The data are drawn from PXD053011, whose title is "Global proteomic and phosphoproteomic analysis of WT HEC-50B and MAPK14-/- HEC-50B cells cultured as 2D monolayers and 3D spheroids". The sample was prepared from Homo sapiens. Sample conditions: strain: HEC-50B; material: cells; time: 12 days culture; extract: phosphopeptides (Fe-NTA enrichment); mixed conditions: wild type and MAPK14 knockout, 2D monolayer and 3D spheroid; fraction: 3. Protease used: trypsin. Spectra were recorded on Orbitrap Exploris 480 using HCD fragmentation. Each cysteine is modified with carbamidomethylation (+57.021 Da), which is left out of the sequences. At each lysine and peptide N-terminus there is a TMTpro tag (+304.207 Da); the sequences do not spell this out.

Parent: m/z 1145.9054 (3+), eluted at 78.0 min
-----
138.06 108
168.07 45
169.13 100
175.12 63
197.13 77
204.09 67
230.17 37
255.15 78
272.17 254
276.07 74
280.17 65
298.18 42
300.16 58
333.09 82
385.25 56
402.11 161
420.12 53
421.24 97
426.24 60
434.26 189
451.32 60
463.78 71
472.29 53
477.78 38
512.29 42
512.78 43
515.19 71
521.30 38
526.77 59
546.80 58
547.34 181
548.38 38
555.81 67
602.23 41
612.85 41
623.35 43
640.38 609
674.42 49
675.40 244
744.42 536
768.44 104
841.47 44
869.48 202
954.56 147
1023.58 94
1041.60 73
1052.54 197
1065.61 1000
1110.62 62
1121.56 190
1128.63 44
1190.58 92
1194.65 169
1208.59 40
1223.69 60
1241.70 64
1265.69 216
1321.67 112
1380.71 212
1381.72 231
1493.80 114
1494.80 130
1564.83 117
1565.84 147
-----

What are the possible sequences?
#1 EIQS(+79.97)PLSSICDGSIALDAEPVTQPASLPR | 0.99

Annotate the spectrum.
[(169.13, "internal PV-CO"), (175.12, "y1"), (197.13, "internal PV"), (255.15, "y2-NH3"), (272.17, "y2"), (276.07, "internal CD"), (280.17, "internal PLS-H2O"), (298.18, "internal PLS"), (300.16, "internal ALD"), (333.09, "internal CDG"), (385.25, "y3"), (420.12, "internal CDGS"), (426.24, "internal PVTQ"), (434.26, "b1"), (472.29, "y4"), (547.34, "b2"), (623.35, "y6-NH3"), (640.38, "y6"), (675.40, "b3"), (744.42, "b4-H3PO4"), (768.44, "y7"), (841.47, "b5-H3PO4"), (869.48, "y8"), (954.56, "b6-H3PO4"), (1041.60, "b7-H3PO4"), (1052.54, "b6"), (1065.61, "y10"), (1121.56, "b7-H2O"), (1128.63, "b8-H3PO4"), (1194.65, "y11"), (1208.59, "b8-H2O"), (1241.70, "b9-H3PO4"), (1265.69, "y12"), (1321.67, "b9-H2O"), (1380.71, "y13"), (1381.72, "y13 13C"), (1493.80, "y14"), (1494.80, "y14 13C"), (1564.83, "y15"), (1565.84, "y15 13C")]

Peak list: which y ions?
y1, y2, y3, y4, y6, y7, y8, y10, y11, y12, y13, y14 and y15.